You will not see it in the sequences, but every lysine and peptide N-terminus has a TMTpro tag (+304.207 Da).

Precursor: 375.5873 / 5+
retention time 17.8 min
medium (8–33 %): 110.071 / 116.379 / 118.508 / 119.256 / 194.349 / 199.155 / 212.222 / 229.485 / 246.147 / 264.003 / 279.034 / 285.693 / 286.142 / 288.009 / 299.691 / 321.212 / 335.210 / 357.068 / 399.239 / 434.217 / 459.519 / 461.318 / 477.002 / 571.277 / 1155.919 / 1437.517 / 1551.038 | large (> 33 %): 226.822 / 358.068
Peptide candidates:
1. RHAQEEM(ox)THMQR (0.99)
Modifications: oxidation on M7
Molecular formula: C69[13C]7H125N25[15N]2O24S2
Calculated mass: 1872.9008 Da
Error: -0.3 ppm
Neutral mass: 1872.900 Da
Residues whose order the peaks leave open: E5-T8, M10-R12
Ion assignments:
* 110.071 = immonium H
* 286.142 = y4^2+
* 299.691 = b2^2+
* 335.210 = b3^2+
* 399.239 = b4^2+
* 434.217 = y3
* 461.318 = b1
* 571.277 = y4

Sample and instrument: The sample was digested using trypsin. The instrument was Orbitrap Fusion Lumos.